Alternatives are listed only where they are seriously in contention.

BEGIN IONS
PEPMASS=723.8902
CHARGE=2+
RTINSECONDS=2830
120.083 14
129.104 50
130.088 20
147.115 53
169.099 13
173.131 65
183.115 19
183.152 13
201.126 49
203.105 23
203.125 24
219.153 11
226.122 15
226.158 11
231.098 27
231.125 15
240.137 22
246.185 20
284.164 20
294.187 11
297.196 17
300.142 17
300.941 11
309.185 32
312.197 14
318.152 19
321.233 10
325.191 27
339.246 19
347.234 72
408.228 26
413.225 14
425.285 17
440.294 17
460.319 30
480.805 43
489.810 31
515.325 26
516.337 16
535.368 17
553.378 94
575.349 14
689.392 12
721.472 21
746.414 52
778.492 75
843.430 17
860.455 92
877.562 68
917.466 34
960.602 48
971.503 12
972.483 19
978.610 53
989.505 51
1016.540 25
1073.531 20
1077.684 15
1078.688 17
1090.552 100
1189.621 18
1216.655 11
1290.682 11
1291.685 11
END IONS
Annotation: 147.12 is y1; 347.23 is y3; 515.33 is y5; 860.46 is y8; 917.47 is y9; 1016.54 is y10; 1216.66 is y12; 318.15 is b3; 129.10 is y1-H2O; 130.09 is y1-NH3; 300.14 is b3-H2O; 413.23 is b4-H2O; 203.13 is a2
Peptide: MVSIVGETDPALSK
Match confidence: 99%
Modified residues: none; Molecular formula: C62H107N15O22S; Precursor error: +15.4 ppm; Intensity explained: 25%; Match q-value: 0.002; Residues the ladder does not order: M1-V2, E7-D9, P10-A11, L12-S13
Probably mixed in: KPITIPAGVTVTENGNDITVK/3 at m/z 723.08, with 226.16 is b2; 246.19 is y2; 339.25 is b3; 440.29 is b4; 460.32 is y4; 553.38 is b5; 575.35 is y5; 689.39 is y6; 721.47 is b7; 746.41 is y7; 778.49 is b8; 877.56 is b9; 978.61 is b10; 989.51 is y9; 1077.68 is b11; 1090.55 is y10; 1189.62 is y11

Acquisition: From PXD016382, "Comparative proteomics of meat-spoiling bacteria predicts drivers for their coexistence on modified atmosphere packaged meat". The sample: material: bacterial cells; medium: meat simulation medium; time: exponential growth phase. Proteins were cut into peptides with trypsin. The spectra come from Q Exactive HF-X, and fragmentation was by HCD.